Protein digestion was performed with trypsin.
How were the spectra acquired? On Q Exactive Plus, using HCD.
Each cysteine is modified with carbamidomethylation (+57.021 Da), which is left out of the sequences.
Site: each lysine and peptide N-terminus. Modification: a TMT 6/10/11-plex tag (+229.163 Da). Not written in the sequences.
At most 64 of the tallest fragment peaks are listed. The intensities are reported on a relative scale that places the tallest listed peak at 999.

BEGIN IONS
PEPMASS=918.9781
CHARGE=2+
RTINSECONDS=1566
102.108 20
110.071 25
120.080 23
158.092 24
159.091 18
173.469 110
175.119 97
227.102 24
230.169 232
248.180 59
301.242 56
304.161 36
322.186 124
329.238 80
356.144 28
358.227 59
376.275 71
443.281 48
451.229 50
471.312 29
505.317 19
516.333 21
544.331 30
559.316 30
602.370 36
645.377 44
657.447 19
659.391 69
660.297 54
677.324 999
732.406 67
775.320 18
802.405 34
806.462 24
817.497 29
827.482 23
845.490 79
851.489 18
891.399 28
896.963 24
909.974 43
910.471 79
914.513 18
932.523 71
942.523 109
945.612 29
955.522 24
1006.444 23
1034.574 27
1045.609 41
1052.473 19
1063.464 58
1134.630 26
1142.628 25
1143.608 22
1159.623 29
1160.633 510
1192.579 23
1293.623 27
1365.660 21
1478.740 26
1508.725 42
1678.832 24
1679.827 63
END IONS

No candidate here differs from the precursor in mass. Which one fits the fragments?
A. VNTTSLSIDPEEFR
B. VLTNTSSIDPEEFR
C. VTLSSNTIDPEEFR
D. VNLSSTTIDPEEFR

VNTTSLSIDPEEFR, listed as A. b and y ions with a match: 16 for A, 10 for B, 9 for C and 10 for D.

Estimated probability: 99%
Ion assignments: 120.080: F immonium, 158.092: y1-NH3, 175.119: y1, 227.102: PE internal, 230.169: tag ion, 301.242: a1, 322.186: y2, 329.238: b1, 356.144: PEE internal, 443.281: b2, 451.229: y3, 516.333: a3, 544.331: b3, 645.377: b4, 660.297: y5-NH3, 677.324: y5, 732.406: b5, 775.320: y6-NH3, 817.497: a6, 827.482: b6-H2O, 845.490: b6, 909.974: precursor-H2O²⁺, 910.471: precursor-NH3²⁺, 914.513: b7-H2O, 932.523: b7, 1045.609: b8, 1142.628: b9-H2O, 1143.608: b9-NH3, 1160.633: b9, 1192.579: y10, 1293.623: y11, 1508.725: y13